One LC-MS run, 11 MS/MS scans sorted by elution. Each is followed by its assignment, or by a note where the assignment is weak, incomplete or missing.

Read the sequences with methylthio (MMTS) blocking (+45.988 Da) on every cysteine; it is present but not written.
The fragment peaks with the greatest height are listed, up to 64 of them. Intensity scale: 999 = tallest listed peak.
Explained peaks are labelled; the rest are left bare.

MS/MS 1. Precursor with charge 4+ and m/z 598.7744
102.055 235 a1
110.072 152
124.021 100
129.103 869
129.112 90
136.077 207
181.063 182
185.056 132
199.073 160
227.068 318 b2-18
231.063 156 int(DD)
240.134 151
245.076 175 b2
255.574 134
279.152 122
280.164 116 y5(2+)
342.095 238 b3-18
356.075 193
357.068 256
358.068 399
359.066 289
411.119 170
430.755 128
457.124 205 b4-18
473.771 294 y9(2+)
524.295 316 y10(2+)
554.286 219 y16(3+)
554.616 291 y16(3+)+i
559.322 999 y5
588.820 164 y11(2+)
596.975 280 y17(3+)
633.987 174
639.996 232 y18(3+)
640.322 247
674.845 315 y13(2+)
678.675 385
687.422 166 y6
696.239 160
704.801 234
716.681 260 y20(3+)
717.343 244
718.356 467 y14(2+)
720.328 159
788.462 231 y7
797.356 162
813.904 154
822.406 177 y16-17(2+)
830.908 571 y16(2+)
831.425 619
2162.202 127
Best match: EDDDEKPQSGDETSATKPLSSR (prob. 99%)
Mass error: +0.5 ppm

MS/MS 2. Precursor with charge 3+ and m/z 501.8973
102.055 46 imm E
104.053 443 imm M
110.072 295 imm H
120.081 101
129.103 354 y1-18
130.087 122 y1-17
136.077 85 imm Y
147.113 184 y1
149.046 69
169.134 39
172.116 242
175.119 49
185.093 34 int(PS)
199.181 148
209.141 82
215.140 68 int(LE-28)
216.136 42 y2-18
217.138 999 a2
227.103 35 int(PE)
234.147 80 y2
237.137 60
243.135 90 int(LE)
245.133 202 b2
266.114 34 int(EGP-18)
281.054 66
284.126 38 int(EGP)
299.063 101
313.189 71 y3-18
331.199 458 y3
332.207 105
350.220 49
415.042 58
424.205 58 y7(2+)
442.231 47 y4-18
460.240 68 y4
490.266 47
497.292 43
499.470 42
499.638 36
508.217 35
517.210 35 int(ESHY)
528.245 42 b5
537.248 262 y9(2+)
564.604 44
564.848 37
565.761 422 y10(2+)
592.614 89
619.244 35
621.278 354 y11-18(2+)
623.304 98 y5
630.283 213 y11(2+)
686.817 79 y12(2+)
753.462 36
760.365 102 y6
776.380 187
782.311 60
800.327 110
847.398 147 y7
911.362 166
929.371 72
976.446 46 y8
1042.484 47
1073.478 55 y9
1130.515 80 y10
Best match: MLEGPESHYEPSK (prob. 99%)
Mass error: -0.7 ppm

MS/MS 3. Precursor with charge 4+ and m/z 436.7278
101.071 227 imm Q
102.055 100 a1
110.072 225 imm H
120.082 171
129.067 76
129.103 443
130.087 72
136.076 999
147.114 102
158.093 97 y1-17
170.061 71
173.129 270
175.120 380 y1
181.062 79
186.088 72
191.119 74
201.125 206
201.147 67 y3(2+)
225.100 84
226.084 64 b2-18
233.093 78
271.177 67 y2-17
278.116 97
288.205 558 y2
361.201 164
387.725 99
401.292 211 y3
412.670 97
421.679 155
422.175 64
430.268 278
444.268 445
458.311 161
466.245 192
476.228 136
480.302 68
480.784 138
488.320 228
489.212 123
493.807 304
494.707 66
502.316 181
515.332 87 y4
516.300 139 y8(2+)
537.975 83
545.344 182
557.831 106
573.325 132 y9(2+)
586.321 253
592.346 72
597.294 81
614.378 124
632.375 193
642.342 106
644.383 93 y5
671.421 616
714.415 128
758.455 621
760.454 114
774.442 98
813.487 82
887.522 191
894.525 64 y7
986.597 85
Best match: ENNLQNHHIENILR (prob. 99%)
Mass error: +0.5 ppm

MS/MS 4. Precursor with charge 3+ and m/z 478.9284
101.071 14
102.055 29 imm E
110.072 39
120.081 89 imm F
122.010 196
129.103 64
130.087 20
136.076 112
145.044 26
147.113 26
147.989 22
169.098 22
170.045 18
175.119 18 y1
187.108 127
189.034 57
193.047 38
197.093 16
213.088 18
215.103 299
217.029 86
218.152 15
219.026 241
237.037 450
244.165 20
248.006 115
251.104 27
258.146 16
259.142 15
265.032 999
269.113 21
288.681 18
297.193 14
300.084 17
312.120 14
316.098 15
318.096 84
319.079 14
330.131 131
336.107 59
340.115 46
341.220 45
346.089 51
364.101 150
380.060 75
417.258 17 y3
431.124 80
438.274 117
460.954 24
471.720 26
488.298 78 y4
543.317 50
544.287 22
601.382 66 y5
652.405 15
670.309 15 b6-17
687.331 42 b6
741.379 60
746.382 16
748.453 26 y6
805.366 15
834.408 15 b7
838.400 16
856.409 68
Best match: KDSINEFLANKR (prob. 90%)
Mass error: +0.5 ppm

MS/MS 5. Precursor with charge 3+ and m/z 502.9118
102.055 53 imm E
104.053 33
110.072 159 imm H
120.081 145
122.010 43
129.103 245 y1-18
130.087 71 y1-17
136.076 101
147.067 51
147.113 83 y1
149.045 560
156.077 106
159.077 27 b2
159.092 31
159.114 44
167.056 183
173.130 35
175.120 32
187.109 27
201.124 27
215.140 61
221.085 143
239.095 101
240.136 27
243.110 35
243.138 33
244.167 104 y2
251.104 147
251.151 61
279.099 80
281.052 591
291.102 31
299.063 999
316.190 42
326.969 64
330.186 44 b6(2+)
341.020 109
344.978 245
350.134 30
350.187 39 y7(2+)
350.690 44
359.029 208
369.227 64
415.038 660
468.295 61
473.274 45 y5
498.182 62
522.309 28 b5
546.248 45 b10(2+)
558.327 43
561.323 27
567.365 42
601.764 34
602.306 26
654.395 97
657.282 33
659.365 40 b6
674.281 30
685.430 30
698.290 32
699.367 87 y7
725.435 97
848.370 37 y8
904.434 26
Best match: ASIHLHCPEGATPK (prob. 90%)
Mass error: +1.1 ppm

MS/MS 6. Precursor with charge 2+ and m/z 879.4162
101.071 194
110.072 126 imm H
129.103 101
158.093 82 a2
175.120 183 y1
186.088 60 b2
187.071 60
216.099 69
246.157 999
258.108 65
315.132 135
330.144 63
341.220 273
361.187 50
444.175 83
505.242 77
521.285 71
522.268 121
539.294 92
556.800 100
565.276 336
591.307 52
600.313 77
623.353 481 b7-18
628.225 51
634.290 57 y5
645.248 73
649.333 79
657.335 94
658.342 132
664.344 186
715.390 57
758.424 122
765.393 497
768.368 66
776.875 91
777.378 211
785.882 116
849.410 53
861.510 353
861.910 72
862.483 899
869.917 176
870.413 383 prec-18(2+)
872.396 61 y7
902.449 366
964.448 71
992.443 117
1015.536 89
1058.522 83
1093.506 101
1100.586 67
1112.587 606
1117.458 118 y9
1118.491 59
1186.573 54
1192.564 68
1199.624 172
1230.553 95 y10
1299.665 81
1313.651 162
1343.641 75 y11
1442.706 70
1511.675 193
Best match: NATGALLNMTHSEENR (prob. 80%)

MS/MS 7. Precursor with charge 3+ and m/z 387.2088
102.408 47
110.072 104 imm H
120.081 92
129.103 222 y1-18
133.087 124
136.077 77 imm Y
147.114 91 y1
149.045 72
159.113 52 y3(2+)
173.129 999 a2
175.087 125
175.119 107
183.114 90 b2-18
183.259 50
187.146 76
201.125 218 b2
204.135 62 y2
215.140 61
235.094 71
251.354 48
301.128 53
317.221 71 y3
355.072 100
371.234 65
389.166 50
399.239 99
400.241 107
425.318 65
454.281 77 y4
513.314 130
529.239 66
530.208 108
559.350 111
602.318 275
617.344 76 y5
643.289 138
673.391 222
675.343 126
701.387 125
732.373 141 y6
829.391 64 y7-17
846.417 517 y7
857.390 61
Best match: LSINDYHLGK (prob. 99%)
Mass error: +1.1 ppm

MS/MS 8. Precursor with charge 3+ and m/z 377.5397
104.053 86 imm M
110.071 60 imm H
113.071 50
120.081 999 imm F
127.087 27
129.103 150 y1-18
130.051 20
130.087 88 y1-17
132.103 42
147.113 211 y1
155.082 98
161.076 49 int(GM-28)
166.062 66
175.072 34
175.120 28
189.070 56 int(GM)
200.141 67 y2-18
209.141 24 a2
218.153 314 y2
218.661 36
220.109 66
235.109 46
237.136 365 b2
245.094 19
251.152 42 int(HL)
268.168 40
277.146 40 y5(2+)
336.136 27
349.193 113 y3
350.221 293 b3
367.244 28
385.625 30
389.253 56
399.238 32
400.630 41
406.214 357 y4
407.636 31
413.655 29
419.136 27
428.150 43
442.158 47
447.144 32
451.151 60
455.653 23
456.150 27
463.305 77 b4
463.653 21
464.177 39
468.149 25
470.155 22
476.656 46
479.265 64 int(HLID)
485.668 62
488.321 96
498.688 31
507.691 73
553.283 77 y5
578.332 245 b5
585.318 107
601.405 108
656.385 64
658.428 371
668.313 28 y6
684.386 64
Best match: VHLIDFGMAK (prob. 99%)
Mass error: +1.7 ppm

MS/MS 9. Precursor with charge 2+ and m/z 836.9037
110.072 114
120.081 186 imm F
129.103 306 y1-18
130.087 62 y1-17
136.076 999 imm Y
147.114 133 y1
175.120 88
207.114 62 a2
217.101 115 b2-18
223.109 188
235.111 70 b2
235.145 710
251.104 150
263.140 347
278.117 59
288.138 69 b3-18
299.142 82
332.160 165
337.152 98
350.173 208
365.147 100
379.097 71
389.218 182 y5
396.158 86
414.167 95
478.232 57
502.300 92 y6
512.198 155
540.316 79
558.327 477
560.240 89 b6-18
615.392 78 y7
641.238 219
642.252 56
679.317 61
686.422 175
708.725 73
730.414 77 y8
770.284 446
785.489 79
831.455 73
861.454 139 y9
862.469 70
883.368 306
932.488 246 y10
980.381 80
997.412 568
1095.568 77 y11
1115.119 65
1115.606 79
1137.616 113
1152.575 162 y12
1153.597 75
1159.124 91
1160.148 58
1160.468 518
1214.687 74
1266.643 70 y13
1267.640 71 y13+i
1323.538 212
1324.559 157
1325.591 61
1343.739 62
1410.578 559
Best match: FSATNGYAMDLIGGGAK (prob. 99%)
Mass error: +0.1 ppm

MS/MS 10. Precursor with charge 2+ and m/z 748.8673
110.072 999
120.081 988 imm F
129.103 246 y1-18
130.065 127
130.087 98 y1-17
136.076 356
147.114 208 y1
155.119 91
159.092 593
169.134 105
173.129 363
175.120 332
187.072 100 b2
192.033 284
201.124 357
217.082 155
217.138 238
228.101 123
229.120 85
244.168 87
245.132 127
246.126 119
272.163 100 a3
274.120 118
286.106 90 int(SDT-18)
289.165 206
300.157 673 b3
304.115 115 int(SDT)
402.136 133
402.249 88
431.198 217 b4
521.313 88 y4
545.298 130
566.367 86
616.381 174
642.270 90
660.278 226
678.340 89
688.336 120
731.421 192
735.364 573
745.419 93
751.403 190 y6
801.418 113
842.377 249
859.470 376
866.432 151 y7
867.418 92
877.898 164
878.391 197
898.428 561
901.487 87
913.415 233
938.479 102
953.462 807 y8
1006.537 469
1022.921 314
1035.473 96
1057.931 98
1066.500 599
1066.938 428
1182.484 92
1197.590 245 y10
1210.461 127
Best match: ADIMISDTENLFK (prob. 99%)
Mass error: -1.9 ppm

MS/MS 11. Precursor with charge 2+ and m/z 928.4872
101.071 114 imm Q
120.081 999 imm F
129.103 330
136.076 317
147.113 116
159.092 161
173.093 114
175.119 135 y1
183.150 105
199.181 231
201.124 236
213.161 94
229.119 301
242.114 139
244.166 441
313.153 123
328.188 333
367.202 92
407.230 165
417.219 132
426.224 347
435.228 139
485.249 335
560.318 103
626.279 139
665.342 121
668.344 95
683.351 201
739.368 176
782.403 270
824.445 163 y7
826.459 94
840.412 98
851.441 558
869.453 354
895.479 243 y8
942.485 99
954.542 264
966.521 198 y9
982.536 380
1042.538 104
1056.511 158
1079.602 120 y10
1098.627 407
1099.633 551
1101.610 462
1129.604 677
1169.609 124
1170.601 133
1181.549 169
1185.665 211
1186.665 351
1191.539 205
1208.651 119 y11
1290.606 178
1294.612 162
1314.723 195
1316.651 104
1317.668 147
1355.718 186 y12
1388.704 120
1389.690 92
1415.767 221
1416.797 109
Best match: VSNSIFELAAGFFGQLR (prob. 90%)
Mass error: -1.6 ppm

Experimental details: The specimen is from Saccharomyces cerevisiae. Percoll-gradient purified mitochondria from YPGlyA-grown cells, guanidine lysis, acetone precipitation, tryptic digestion; Evosep One with Orbitrap Exploris 480, DDA positive mode; searches include phosphoadenosine (HKSTY) and phosphorylation variable modifications. Peptides were generated by digestion with trypsin.